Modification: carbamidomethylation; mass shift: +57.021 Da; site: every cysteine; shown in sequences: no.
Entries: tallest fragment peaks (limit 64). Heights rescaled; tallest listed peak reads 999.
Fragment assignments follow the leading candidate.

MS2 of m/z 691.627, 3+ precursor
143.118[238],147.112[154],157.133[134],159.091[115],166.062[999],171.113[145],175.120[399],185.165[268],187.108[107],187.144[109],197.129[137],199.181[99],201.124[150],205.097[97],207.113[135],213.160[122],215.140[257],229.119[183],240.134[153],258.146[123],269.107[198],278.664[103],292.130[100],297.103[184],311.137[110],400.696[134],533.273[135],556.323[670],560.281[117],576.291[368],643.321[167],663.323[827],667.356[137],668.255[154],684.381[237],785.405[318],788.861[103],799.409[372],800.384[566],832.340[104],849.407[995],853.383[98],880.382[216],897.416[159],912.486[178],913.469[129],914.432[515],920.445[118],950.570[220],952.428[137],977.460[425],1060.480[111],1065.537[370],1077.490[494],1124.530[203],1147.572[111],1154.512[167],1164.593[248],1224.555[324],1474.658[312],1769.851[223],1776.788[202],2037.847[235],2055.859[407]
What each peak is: 175.120 = y1; 576.291 = y4; 663.323 = y5; 800.384 = y6; 400.696 = y6^2; 914.432 = y7; 1077.490 = y8; 1224.555 = y9; 1474.658 = y11; 1776.788 = y14; 166.062 = b1; 297.103 = b2; 880.382 = y14-17^2; 668.255 = b6-18; 269.107 = a2; 159.091 = W immonium
Leading candidate: [Formyl]-HMNSTSYFYNHSSQWR
Probability: 0.80
Competing matches: something unlisted 0.20

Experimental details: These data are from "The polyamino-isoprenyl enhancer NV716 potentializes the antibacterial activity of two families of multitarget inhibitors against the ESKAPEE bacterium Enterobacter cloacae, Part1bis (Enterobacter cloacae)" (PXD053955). Biological source: Enterobacter cloacae. The proteins were cleaved with trypsin. The peptides were measured on Q Exactive Plus. The peak lists were processed by MaxQuant, which moves fragments of known charge to their 1+ m/z.